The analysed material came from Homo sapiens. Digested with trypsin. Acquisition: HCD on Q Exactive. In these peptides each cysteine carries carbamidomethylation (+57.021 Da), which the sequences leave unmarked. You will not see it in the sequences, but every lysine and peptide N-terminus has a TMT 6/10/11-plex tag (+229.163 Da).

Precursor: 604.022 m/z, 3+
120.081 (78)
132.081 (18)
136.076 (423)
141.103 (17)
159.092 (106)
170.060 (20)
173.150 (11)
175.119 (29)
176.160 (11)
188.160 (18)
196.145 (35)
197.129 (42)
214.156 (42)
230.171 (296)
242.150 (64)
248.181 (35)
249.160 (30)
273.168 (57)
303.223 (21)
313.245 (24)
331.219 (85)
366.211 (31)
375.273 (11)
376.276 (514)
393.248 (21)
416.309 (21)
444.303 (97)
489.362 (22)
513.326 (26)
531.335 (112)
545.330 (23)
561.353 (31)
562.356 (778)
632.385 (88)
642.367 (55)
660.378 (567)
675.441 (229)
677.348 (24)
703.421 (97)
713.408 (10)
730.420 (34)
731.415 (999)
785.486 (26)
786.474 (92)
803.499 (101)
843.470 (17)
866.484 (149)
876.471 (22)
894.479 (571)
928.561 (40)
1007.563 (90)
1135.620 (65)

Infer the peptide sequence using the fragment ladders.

Since the precursor at m/z 604.022 has charge 3+, its neutral mass is 1809.044 Da.

We read the y series from the C-terminus, starting from water plus a proton (19.018):
y1 376.276: +357.258 = K(+229.16)
y2 562.356: +186.080 = W
y3 675.441: +113.085 = L/I
y4 803.499: +128.058 = Q
Difference between MH+ and the last y ion: 1006.55 = an unassigned stretch

b series, reading in from the N-terminus, initial value a proton (1.007):
b1 331.219: +330.212 = T with the terminal +229.16
b2 444.303: +113.084 = L/I
b3 531.335: +87.032 = S
b4 660.378: +129.043 = E
b5 731.415: +71.037 = A
b6 894.479: +163.064 = Y
b7 1007.563: +113.084 = L/I
b8 1135.620: +128.057 = Q
The gap from the last b ion to the whole peptide (MH+, less water) is 656.42, which corresponds to an unassigned stretch

The matched peptide is TLSEAYIQIWK, calculated mass 1809.044 Da. Caveat: nothing in these steps tells L from I.

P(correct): 99%
Ion assignments: 376.28 (y1) | 562.36 (y2) | 675.44 (y3) | 803.50 (y4) | 331.22 (b1) | 444.30 (b2) | 531.34 (b3) | 660.38 (b4) | 731.42 (b5) | 894.48 (b6) | 1007.56 (b7) | 1135.62 (b8) | 545.33 (y2-NH3) | 273.17 (y2-NH3^2) | 785.49 (y4-H2O) | 786.47 (y4-NH3) | 513.33 (b3-H2O) | 642.37 (b4-H2O) | 713.41 (b5-H2O) | 876.47 (b6-H2O) | 303.22 (a1) | 416.31 (a2) | 632.39 (a4) | 703.42 (a5) | 866.48 (a6) | 214.16 (int(IQ-CO)) | 242.15 (int(IQ)) | 136.08 (Y immonium) | 159.09 (W immonium) | 230.17 (cleaved tag)